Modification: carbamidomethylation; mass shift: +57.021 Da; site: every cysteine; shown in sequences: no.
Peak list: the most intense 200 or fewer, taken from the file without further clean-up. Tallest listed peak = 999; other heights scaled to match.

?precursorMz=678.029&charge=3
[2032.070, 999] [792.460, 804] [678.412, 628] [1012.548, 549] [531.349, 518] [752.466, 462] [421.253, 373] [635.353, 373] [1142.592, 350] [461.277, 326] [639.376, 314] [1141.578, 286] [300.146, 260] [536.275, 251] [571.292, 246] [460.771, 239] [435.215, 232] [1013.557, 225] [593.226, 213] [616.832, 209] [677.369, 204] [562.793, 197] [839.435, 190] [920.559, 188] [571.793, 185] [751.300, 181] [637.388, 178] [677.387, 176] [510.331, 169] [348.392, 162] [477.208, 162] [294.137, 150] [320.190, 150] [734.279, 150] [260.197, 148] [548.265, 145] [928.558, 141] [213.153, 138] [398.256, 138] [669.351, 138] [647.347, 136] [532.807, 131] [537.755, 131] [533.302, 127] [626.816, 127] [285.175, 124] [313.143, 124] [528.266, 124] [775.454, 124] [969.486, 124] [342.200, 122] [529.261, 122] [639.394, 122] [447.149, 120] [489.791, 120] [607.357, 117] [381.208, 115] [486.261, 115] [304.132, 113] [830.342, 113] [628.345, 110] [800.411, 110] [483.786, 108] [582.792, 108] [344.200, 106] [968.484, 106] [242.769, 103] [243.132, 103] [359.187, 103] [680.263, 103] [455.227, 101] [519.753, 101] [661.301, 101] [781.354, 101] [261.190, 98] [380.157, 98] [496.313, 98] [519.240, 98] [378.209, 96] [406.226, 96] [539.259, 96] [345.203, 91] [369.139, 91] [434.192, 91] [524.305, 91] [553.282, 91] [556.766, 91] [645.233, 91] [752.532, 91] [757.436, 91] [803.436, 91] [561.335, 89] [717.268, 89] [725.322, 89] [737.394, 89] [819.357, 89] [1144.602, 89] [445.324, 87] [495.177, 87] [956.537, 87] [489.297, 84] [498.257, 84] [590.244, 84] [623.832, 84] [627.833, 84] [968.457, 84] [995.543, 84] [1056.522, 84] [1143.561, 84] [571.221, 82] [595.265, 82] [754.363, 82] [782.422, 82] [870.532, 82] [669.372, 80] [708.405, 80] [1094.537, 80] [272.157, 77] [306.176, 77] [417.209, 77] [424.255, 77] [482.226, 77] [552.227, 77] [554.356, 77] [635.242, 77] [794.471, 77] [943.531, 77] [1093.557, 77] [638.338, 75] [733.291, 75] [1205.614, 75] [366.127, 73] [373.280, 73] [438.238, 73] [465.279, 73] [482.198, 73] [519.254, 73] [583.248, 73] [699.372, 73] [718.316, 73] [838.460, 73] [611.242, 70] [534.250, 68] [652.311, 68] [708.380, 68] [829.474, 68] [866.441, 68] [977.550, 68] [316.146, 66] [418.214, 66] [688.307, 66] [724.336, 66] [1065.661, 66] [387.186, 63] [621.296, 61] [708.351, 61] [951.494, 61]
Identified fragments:
  510.331 y4
  639.376 y5
  320.190 y5++
  752.466 y6
  920.559 y8
  489.297 y9++
  532.807 y10++
  699.372 y13++
  421.253 b4
  536.275 b5
  635.353 b6
  782.422 b7
  839.435 b8
  968.484 b9
  528.266 b10++
  556.766 b11++
  524.305 y10-NH3++
  616.832 y12-H2O++
  866.441 y16-NH3++
  951.494 y18-NH3++
  519.254 b10-H2O++
  1094.537 b11-H2O
  607.357 a6
  2032.070 precursor
  637.388 int. PALELL
  969.486 b9 iso1
Best candidate: IGIHDVFGESGPALELLHK [very high, 99%]
PTMs: none; Backbone bonds with an ion: 11 of 18
Looks chimeric with: SDLAVPSELALLK [z=2] - y2 260.197, b3 316.146, y3 373.280, b4 387.186, y8 870.532

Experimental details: Proteolytic enzyme: trypsin.